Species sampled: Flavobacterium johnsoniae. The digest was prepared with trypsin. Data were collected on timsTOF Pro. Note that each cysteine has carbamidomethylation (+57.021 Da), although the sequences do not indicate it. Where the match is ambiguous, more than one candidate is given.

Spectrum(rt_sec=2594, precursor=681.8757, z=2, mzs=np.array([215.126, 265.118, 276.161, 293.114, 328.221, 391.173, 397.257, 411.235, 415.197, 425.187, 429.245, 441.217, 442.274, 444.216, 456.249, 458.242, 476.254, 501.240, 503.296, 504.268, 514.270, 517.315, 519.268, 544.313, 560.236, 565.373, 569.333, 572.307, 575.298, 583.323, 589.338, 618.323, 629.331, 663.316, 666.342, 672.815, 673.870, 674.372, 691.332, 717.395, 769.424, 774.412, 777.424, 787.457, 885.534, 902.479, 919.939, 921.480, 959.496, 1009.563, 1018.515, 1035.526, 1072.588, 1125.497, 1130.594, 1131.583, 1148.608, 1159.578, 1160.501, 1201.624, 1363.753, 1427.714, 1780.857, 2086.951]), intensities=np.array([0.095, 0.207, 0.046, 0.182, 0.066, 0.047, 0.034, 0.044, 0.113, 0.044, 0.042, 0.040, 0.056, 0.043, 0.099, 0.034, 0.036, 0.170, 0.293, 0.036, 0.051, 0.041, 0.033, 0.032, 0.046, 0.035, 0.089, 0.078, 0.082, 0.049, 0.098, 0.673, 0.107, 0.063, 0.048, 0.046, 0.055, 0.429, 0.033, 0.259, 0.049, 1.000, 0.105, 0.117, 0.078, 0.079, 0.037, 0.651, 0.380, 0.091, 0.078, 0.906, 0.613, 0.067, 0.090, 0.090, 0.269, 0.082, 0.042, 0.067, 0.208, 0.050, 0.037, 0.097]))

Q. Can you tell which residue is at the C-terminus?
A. Arginine, symbol R.

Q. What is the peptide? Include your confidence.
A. TLINFGVN[+0.9840]GSALR (0.99)

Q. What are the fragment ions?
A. 503.30 y5 | 618.32 y6 | 717.40 y7 | 774.41 y8 | 921.48 y9 | 1035.53 y10 | 1148.61 y11 | 328.22 b3 | 442.27 b4 | 589.34 b5 | 429.25 y4-NH3 | 1130.59 y11-H2O | 1131.58 y11-NH3 | 572.31 b5-NH3 | 629.33 b6-NH3

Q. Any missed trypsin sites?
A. Zero.

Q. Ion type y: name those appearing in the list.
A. y5, y6, y7, y8, y9, y10 and y11.

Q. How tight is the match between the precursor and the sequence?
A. The calculated m/z equals 681.8724; accordingly, the error equals +4.8 ppm.